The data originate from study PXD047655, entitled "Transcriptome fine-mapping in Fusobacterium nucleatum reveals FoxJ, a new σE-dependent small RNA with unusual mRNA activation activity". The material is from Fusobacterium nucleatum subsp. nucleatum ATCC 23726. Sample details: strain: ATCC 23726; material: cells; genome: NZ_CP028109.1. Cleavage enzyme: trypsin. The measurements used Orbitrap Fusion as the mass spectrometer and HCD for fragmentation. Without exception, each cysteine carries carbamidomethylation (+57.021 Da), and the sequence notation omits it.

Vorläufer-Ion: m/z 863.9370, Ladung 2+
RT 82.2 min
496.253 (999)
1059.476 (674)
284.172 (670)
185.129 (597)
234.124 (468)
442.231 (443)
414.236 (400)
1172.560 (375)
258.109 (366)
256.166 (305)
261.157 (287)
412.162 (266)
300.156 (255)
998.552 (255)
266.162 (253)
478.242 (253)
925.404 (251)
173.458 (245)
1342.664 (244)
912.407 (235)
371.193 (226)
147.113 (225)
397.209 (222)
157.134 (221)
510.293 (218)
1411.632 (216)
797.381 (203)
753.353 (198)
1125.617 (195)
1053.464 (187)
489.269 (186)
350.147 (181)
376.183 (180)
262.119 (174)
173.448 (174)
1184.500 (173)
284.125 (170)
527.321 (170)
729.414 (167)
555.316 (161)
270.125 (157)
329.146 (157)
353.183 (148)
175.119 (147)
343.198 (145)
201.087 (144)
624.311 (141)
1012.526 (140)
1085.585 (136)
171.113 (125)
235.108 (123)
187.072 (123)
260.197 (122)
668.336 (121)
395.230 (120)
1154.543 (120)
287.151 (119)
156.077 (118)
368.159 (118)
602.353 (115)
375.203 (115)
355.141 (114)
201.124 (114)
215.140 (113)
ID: IAAEGLIFDEATPDHK
Posterior probability: 99%
Modifications: none
Precursor mass error: +1.2 ppm
Share of listed intensity explained: 53%
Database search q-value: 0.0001
Source protein: Elongation factor Ts (tsf, Q8R600)
Position in protein: 56-71
Species: Fusobacterium nucleatum
Identified fragments:
* 147.113 = y1
* 157.134 = a2
* 185.129 = b2
* 256.166 = b3
* 258.109 = AEG internal
* 266.162 = y2-H2O
* 284.172 = y2
* 300.156 = EGL internal
* 329.146 = AAEG internal
* 350.147 = PDH internal
* 371.193 = AEGL internal
* 414.236 = a5
* 442.231 = b5
* 478.242 = y4-H2O
* 496.253 = y4
* 527.321 = a6
* 555.316 = b6
* 668.336 = y6
* 797.381 = y7
* 912.407 = y8
* 1059.476 = y9
* 1154.543 = y10-H2O
* 1172.560 = y10
* 1342.664 = y12
Further peaks fit a co-eluting peptide: KTGELLSPGEIIIDNK, charge 2, m/z 863.98; its peaks: y2 261.157, y3 376.183, y4 489.269, y5 602.353, b7 729.414, y9 998.552, b10 1012.526, y10 1085.585, b11 1125.617